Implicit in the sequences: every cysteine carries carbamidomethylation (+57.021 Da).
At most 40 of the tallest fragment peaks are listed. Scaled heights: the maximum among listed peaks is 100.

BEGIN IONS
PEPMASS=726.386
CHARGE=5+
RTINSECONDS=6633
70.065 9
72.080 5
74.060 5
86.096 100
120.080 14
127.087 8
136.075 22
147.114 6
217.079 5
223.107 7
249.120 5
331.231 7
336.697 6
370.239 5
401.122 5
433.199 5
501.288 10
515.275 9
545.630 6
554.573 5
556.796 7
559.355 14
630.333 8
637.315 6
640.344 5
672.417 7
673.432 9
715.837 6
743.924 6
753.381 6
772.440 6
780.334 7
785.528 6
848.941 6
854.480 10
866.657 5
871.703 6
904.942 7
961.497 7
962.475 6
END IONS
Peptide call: LIHHAVDSGVTFLDTSDLYGPFTNEILLGK(carb)ALK (40%)
Fragment assignments:
- y1, 147.114
- y1 2+, 74.060
- y3, 331.231
- y5, 559.355
- y7, 785.528
- y13 2+, 743.924
- y14 2+, 772.440
- b4, 501.288
- b10 2+, 515.275
- b14 2+, 753.381
- b17 2+, 904.942
- b18 2+, 961.497
- b11-H2O 2+, 556.796
- b12-H2O 2+, 630.333
- int. TF, 249.120
- imm P, 70.065
- imm V, 72.080
- imm L/I, 86.096
- imm F, 120.080
- imm Y, 136.075

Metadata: The sample comes from Morus alba. Sample conditions: material: suspension culture cells; extract: total protein, phenol extraction, tryptic digest. Digestion enzyme: trypsin. Acquisition details: instrument 6550 iFunnel Q-TOF LC/MS, fragmentation CID.